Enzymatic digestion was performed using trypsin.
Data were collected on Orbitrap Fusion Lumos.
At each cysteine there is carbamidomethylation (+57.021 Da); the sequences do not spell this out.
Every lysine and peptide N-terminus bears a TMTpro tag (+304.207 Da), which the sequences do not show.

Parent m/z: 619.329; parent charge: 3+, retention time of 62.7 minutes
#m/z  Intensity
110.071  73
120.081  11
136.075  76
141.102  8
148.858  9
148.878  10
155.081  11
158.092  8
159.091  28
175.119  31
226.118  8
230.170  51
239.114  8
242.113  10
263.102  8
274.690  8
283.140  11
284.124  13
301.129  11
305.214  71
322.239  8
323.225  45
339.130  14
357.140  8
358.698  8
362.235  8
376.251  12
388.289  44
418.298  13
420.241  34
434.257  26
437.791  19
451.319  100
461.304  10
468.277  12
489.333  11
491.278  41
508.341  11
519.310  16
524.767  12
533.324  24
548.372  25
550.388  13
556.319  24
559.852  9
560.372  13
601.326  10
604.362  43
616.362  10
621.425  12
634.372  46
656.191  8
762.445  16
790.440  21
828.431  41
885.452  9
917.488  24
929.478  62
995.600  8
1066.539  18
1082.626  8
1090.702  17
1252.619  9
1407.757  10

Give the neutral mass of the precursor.
The expression (m/z − 1.00728) × 3 evaluates to 1854.965 Da.

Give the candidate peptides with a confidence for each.
N[Deamidated]ALWHTGNTPGQVR (99%)

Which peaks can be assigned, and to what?
110.07 = imm. H, 305.21 = whole tag, 929.48 = y9, 604.36 = b3, 491.28 = b2, 828.43 = y8, 420.24 = b1, 175.12 = y1, 159.09 = imm. W, 556.32 = y5, 790.44 = b4, 1066.54 = y10, 762.45 = a4, 524.77 = y10-H2O²⁺, 283.14 = int. PGQ, 1252.62 = y11, 158.09 = y1-NH3

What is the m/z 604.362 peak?
You are looking at b3 at m/z 604.362, which corresponds to the first 3 residues (NAL), charge 1+.

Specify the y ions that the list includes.
y1, y5, y8, y9, y10 and y11.

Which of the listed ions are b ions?
b1, b2, b3 and b4.